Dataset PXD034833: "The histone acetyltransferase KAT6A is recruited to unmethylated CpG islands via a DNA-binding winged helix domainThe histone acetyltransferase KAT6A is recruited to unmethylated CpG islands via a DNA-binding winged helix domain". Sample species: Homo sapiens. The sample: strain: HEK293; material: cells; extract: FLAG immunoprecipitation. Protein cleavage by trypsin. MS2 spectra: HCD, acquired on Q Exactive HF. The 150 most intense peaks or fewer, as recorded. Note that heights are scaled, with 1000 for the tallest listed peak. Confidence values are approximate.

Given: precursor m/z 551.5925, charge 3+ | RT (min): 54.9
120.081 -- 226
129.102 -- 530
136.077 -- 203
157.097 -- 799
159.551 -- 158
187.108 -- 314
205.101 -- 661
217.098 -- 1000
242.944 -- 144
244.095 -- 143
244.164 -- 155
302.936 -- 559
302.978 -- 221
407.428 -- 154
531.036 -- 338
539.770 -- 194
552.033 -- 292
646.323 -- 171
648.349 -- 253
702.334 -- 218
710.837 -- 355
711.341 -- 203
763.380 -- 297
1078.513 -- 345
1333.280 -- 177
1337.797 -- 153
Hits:
1. TMENVDSLDKLECR (0.90)
Mods: none
Formula: C66H113N19O26S2
Theoretical neutral mass: 1651.7546 Da
Precursor mass error: +0.7 ppm
Source protein: Paired amphipathic helix protein Sin3a (SIN3A, Q96ST3)
Location: 1155-1168
Interpreted peaks: 648.349 [y5], 763.380 [y6], 1078.513 [y9], 539.770 [y9^2], 646.323 [y11^2], 710.837 [y12^2], 702.334 [y12-NH3^2], 205.101 [a2], 711.341 [y12^2 13C]